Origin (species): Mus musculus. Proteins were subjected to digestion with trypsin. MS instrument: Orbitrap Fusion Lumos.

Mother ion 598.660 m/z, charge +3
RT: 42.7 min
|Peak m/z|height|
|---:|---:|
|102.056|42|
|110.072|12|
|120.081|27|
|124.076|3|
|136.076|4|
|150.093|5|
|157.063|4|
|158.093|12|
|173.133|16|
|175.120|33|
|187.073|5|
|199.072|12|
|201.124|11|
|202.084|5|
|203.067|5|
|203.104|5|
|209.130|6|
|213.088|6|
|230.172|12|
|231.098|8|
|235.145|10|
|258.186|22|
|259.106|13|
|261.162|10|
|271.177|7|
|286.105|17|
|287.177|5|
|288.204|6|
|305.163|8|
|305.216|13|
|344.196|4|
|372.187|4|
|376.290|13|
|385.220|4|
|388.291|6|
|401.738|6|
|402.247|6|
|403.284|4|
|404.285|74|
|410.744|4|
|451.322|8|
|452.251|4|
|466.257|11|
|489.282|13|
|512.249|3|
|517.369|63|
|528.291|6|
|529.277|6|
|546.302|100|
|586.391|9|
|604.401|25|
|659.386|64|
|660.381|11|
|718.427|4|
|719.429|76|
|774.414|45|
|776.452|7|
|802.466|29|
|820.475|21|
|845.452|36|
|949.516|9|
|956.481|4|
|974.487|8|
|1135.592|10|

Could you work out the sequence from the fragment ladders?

With m/z 598.660 and charge 3+, the precursor has a neutral mass of 1792.958 Da.

y fragments, read from the C-terminus, starting with one water and one proton (19.018):
y1 175.120: +156.102 = R
y2 288.204: +113.084 = L/I
y3 402.247: +114.043 = N
y4 489.282: +87.035 = S
y5 546.302: +57.020 = G
y6 659.386: +113.084 = L/I
y7 774.414: +115.028 = D
y8 845.452: +71.038 = A
y9 974.487: +129.035 = E
The gap from the last y ion to the whole peptide (MH+) is 819.48, which corresponds to unidentified residues

In the b series, reading runs from the N-terminus and begins at a proton (1.007):
b1 404.285: +403.278 = V with the terminal +304.21
b2 517.369: +113.084 = L/I
b3 604.401: +87.032 = S
b4 719.429: +115.028 = D
b5 820.475: +101.046 = T
b6 949.516: +129.041 = E
b ion 1135.592: +186.076 = perhaps W, or A + D, or E + G (order unknown)

So the match is (+304.21)-VISDTEADIGSNLR, and its mass works out to 1792.949 Da. The masses do not tell L from I, so that choice is not read from the ladders.

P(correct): 99%
What each peak is: 102.056: immonium E, 158.093: y1-NH3+, 175.120: y1+, 187.073: internal AD, 201.124: internal IS, 202.084: internal SN, 203.067: internal SD, 203.104: internal TE-CO, 213.088: internal TE-H2O, 231.098: internal TE, 259.106: internal GSN, 271.177: y2-NH3+, 288.204: y2+, 305.216: cleaved tag, 372.187: internal IGSN, 376.290: a1+, 385.220: y3-NH3+, 402.247: y3+, 404.285: b1+, 489.282: y4+, 517.369: b2+, 528.291: y5-H2O+, 529.277: y5-NH3+, 546.302: y5+, 586.391: b3-H2O+, 604.401: b3+, 659.386: y6+, 719.429: b4+, 774.414: y7+, 802.466: b5-H2O+, 820.475: b5+, 845.452: y8+, 949.516: b6+, 956.481: y9-H2O+, 974.487: y9+, 1135.592: b8+